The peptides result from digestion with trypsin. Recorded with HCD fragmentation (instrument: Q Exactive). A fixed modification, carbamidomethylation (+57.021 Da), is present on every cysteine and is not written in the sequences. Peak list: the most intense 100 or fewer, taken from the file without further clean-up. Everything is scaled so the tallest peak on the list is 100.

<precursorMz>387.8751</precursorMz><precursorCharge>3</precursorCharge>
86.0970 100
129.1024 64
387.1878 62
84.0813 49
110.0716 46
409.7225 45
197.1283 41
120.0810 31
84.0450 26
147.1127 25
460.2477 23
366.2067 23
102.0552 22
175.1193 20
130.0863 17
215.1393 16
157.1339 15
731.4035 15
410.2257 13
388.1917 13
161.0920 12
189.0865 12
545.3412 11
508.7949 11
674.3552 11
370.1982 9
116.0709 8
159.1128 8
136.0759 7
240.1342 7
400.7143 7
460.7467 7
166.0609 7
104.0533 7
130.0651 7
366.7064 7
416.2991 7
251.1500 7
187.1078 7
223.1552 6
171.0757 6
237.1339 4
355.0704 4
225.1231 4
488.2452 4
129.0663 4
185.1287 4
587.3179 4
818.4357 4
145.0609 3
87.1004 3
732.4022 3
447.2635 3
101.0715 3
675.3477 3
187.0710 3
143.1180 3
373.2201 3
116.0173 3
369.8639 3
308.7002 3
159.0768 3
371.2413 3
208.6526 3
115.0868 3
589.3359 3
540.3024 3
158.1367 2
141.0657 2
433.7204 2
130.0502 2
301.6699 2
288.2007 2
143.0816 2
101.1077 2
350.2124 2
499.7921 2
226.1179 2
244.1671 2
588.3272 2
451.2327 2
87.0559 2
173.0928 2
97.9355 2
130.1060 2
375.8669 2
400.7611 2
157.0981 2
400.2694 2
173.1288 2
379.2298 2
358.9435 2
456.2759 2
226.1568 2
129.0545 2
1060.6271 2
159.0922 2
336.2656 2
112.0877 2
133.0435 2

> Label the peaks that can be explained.
147.11 y1 +K, 416.30 y3 +LR, 208.65 y3++, 545.34 y4 +E, 731.40 y6 +GE, 366.21 y6++, 818.44 y7 +S, 409.72 y7++, 460.25 y8++ +T, 129.10 y1-H2O, 130.09 y1-NH3, 400.71 y7-H2O++, 225.12 b2-H2O, 102.06 a1, 215.14 a2, 84.05 imm. E-H2O, 84.08 imm. K-NH3, 86.10 imm. L/I, 101.11 imm. K, 112.09 imm. R-NH3, 87.10 imm. L/I 13C, 366.71 y6++ 13C, 410.23 y7++ 13C, 460.75 y8++ 13C, 732.40 y6 13C

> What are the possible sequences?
{"ELTSGEELRK": "firm, 99%"}

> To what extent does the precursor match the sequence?
Expected m/z 387.8752; deviation -0.2 ppm.

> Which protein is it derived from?
Thioredoxin domain-containing protein (NEMVEDRAFT_v1g242699, A7S406), residues 133 to 142.

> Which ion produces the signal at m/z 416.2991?
The ion y3 gives the peak at m/z 416.2991; it corresponds to the last 3 residues (LRK), charge 1+.

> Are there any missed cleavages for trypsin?
The chain stayed uncut after R9, which makes 1.